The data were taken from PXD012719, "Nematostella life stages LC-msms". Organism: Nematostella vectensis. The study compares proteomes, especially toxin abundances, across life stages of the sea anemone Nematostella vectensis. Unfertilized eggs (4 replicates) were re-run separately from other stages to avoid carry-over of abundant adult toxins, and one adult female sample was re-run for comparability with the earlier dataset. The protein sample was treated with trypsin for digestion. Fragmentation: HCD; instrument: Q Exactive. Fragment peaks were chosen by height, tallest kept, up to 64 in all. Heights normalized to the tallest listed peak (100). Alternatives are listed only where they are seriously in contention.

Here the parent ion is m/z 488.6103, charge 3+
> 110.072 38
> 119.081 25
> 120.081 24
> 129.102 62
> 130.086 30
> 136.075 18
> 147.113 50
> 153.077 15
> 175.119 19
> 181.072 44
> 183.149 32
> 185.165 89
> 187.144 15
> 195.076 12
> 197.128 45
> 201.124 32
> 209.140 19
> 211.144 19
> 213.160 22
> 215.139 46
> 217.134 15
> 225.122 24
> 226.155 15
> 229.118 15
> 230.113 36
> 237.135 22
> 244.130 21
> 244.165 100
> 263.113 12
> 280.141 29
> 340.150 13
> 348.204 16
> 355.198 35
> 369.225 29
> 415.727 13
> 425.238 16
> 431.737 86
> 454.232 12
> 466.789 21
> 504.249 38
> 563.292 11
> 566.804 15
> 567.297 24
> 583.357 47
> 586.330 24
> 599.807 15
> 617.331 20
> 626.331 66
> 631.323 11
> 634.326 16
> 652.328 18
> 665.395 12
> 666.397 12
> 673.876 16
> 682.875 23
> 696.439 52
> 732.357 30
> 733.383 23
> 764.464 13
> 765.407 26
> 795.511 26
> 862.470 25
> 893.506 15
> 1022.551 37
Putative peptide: VLTQEEVKNYLK
Certainty: 0.99
Mods: none
Chemical formula: C66H110N16O21
Error: +4.0 ppm
Explained intensity: 28%
Bonds covered: 7 of 11
Protein: peptidylprolyl isomerase (NEMVEDRAFT_v1g236459, A7RLX5)
Residues: 153-164
Taxon: Nematostella vectensis
Fragment annotation:
147.113 → y1
665.395 → y5
764.464 → y6
893.506 → y7
1022.551 → y8
626.331 → y10++
682.875 → y11++
213.160 → b2
129.102 → y1-H2O
130.086 → y1-NH3
566.804 → y9-H2O++
567.297 → y9-NH3++
617.331 → y10-H2O++
425.238 → b4-NH3
185.165 → a2
136.075 → imm(Y)